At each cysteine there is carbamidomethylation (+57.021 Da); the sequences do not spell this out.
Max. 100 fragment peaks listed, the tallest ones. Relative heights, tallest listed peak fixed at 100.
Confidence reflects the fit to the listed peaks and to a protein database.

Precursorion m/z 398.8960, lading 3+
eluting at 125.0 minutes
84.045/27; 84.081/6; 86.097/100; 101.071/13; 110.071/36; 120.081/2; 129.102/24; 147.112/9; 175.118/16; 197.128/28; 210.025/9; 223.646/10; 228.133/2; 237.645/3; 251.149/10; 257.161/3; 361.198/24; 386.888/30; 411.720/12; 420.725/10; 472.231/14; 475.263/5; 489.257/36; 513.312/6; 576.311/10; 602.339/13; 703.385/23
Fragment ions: imm. Q-17 84.045, imm. L/I 86.097, a1 101.071, imm. H 110.071, y1 175.118, b4-18(2+) 237.645, internal-LH 251.149, y2 361.198, y6-18(2+) 411.720, y6(2+) 420.725, y3-17 472.231, b4-17 475.263, y3 489.257, b5-17 576.311, y4 602.339, y5 703.385
Likeliest peptide: QLLHTLQWR, probability 99%
Monoisotopic mass: 1193.6669 Da | Precursor mass error: -0.6 ppm | Intensity explained: 73% | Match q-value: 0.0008 | Protein: Sensory box protein (PP_2258, Q88KN2) | Location: 119-127 | Taxon: Pseudomonas putida | Precursor neutral mass: 1193.666 Da

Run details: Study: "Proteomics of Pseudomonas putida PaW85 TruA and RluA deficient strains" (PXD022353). The specimen is from Pseudomonas putida KT2440. Conditions of this sample: strain: PaW85 (KT2440 isogenic); material: whole cells; genotype: wild type; medium: M9 glucose + casamino acids; time: mid-log phase. Protein digestion was performed with trypsin. The measurements were made on LTQ Orbitrap XL.